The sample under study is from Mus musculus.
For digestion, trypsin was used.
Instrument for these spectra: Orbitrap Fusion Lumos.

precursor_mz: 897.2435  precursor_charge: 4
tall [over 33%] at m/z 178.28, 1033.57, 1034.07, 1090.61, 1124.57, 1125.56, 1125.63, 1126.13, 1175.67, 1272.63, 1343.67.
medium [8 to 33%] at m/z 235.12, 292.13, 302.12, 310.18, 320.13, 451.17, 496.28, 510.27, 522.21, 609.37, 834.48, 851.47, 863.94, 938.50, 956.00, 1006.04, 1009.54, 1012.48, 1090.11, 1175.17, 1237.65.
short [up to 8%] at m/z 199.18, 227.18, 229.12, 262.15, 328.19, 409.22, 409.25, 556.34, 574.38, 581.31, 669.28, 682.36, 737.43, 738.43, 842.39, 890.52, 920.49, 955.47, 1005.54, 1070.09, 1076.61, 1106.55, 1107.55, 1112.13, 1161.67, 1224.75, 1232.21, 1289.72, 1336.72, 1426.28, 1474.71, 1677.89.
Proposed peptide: LLIPHPVNQVIFSAHLGNDLAVLDASNQISVYK (99%)
Chemical formula: C164H261N43O47
Monoisotopic mass: 3584.9355 Da
From protein: Elongator complex protein 1 (Elp1, Q7TT37)
Position in protein: 418-450
Species: Mus musculus
Neutral mass: 3584.945 Da
Interpreted peaks:
199.18 a2
227.18 b2
310.18 y2
328.19 internal-VLD
409.22 internal-SAHL
409.25 y3
496.28 y4
556.34 b10++
574.38 b5
609.37 y5
737.43 y6
851.47 y7
890.52 b16++
920.49 y8-H2O
938.50 y8
1009.54 y9
1033.57 b19++
1034.07 b19++ isotope
1090.11 b20++
1090.61 b20++ isotope
1106.55 y10-H2O
1107.55 y10-H2O isotope
1124.57 y10
1125.56 y10 isotope
1125.63 b21++
1126.13 b21++ isotope
1175.17 b22++
1224.75 b11
1237.65 y11
1336.72 y12